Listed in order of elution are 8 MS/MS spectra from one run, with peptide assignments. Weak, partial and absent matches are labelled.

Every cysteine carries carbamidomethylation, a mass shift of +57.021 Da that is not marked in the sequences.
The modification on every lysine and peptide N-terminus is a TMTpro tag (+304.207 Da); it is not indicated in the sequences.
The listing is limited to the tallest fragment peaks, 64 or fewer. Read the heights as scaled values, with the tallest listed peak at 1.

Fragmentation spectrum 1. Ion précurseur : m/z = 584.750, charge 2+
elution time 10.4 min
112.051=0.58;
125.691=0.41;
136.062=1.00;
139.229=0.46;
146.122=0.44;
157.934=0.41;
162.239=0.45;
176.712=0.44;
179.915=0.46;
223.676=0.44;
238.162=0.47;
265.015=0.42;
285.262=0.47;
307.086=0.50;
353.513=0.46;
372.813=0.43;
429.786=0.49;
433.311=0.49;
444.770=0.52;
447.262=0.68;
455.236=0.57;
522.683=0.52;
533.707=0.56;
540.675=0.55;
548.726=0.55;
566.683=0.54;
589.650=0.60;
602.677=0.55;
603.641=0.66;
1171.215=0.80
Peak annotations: none
Plausible peptides: no confident match

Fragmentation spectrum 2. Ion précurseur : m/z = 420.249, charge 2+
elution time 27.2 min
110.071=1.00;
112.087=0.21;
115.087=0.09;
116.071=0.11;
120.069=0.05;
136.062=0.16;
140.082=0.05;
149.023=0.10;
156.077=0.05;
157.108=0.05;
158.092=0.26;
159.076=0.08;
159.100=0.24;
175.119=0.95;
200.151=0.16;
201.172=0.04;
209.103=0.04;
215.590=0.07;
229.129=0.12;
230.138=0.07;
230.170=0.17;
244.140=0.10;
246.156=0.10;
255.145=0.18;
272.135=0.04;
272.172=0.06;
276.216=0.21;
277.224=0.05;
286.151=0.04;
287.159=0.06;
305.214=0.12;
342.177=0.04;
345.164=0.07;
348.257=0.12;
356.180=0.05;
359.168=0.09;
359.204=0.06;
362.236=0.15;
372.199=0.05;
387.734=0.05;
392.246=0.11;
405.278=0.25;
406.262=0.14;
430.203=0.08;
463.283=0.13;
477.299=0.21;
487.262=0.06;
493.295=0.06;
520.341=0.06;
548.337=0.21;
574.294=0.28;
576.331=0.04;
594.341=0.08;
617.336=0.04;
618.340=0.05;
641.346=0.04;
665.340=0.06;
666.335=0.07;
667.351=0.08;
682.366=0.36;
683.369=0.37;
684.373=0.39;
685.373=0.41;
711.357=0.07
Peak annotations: none
Plausible peptides: unidentified

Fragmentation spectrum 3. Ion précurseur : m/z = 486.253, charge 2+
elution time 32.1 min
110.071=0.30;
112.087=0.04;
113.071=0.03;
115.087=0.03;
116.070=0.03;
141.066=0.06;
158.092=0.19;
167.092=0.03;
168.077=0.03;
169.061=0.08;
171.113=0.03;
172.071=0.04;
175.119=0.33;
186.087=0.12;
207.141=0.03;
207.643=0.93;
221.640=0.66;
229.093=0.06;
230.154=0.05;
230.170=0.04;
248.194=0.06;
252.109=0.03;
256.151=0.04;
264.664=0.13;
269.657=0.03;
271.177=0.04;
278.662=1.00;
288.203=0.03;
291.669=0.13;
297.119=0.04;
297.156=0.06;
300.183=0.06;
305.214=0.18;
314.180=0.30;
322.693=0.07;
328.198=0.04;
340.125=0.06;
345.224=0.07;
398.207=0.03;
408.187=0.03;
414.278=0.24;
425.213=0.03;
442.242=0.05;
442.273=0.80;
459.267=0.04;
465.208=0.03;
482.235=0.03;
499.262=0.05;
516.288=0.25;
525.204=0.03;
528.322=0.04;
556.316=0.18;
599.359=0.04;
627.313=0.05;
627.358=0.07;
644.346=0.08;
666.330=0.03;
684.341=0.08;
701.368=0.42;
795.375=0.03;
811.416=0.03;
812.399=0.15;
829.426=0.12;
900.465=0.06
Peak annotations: none
Plausible peptides: none found
Part of the spectrum fits: HNAQGQGNGLR, 3+, precursor 485.93. Ions: y1 175.119, y2 288.203, y3 345.224, y4 459.267, y5 516.288, b2 556.316, b3 627.358, y6 644.346, y7 701.368, y8 829.426, y9 900.465

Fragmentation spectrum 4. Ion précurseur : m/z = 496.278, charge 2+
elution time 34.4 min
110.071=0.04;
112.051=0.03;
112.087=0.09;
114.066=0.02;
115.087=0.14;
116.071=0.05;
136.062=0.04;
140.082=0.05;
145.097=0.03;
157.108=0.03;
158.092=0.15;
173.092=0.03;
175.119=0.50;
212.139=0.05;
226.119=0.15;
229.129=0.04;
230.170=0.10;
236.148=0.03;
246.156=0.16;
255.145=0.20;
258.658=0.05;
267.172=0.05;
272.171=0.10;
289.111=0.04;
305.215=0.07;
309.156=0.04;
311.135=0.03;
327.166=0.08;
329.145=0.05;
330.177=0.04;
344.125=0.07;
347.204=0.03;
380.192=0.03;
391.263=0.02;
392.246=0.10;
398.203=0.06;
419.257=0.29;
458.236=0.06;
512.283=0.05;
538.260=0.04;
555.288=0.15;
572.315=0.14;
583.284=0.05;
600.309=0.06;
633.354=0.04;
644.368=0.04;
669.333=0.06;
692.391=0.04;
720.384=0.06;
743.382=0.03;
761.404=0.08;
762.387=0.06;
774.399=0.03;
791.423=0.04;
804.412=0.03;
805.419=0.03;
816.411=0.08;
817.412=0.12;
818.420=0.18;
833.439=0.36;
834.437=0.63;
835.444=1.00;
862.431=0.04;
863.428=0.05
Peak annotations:
y1 +R 175.119
y2 +P 272.171
y6 600.309
b1 +S 392.246
b4 +PSG 633.354
b5 +S 720.384
y1-H2O 157.108
y1-NH3 158.092
y2-NH3 255.145
y6-NH3 583.284
a5 692.391
imm(R-NH3) 112.087
cleaved tag 305.215
Plausible peptides:
1. SPSGSPR, likely, 65%

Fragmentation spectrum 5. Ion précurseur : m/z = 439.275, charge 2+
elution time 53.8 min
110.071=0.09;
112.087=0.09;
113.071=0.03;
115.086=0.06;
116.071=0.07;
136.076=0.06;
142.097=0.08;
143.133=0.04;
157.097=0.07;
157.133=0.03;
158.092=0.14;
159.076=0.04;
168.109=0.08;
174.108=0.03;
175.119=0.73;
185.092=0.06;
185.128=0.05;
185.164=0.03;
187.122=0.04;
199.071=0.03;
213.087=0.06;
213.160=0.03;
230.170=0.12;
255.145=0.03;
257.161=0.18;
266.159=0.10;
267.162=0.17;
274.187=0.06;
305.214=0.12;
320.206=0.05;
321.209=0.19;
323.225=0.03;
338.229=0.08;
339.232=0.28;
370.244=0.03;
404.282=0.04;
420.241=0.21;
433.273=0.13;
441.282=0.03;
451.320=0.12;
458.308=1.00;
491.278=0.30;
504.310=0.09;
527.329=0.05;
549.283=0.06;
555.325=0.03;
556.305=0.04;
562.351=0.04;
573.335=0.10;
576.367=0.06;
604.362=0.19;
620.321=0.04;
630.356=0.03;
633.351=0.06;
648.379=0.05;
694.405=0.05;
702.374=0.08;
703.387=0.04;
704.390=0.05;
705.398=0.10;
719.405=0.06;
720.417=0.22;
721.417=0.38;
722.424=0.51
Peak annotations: none
Plausible peptides: no confident match

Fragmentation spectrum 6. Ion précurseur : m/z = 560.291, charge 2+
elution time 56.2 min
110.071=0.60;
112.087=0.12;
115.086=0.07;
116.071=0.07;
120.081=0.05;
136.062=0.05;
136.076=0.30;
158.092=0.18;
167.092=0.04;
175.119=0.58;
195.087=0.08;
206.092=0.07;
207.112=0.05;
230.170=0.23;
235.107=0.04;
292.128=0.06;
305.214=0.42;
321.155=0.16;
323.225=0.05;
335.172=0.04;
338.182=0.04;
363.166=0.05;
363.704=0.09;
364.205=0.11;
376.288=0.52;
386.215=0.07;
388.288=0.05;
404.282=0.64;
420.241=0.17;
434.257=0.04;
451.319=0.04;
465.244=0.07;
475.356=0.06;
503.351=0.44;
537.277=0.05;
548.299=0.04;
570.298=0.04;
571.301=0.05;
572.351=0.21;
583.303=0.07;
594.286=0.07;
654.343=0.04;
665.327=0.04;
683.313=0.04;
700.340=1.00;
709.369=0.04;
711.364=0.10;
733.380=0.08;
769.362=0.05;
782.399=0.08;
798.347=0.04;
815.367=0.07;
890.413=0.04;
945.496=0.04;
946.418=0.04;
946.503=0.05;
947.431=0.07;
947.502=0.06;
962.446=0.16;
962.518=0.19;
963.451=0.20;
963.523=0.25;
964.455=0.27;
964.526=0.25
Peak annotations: none
Plausible peptides: no peptide assigned

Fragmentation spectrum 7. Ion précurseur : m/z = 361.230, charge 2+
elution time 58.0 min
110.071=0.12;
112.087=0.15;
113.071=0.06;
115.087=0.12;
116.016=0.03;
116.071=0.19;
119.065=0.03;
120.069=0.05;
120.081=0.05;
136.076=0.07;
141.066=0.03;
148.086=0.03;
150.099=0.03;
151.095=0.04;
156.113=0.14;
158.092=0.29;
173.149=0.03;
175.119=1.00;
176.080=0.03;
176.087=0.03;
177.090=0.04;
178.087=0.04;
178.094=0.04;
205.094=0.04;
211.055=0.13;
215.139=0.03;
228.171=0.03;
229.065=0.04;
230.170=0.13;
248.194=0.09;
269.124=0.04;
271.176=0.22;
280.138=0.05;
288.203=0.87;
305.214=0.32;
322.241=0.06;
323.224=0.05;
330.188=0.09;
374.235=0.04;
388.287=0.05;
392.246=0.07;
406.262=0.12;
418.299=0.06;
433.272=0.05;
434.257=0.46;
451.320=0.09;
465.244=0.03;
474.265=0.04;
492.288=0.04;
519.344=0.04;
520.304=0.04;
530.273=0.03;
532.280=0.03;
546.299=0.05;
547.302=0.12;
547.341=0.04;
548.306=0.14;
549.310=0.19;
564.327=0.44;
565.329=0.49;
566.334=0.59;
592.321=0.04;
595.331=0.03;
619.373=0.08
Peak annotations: none
Plausible peptides: no peptide assigned

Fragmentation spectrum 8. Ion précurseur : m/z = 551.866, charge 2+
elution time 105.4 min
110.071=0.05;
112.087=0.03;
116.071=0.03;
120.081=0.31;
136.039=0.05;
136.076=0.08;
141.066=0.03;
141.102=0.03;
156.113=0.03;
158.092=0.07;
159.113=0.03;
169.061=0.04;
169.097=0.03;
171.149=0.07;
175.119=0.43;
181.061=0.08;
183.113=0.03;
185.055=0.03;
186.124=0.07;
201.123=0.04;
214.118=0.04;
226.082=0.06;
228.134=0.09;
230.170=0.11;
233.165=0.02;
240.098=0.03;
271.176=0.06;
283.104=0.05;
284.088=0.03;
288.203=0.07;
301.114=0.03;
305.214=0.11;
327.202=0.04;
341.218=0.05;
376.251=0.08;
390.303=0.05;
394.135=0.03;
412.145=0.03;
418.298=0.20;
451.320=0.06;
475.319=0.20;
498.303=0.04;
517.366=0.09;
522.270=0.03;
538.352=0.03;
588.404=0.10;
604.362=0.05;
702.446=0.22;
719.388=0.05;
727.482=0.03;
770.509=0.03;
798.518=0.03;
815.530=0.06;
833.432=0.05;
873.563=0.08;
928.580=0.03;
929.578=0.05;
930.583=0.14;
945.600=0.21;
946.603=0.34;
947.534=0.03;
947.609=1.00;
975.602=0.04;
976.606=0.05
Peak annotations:
y1 +R 175.119
y2 +L 288.203
y6 727.482
b1 +A 376.251
b2 +V 475.319
b3 +L 588.404
b4 +N 702.446
b5 +L 815.530
y1-NH3 158.092
y2-NH3 271.176
y4-NH3 498.303
int VLN 327.202
int LNL 341.218
imm(R-NH3) 112.087
cleaved tag 305.214
Plausible peptides:
1. AVLNLLR, very likely, 85%
Calculated monoisotopic mass: 1101.7195 Da
Matched intensity: 28%

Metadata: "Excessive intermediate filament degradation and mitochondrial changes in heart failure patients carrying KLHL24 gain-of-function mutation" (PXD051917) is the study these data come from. Organism(s): Homo sapiens. The study asks how a gain-of-function mutation in the ubiquitin ligase adaptor KLHL24 causes heart failure. It compares patient-derived induced pluripotent stem cell cardiomyocytes carrying the mutation with gene-repaired isogenic controls by TMT proteomics, and patient left ventricle tissue with control tissue by label-free proteomics. Cleavage enzyme: trypsin. Instrument and fragmentation method: Orbitrap Exploris 480, HCD.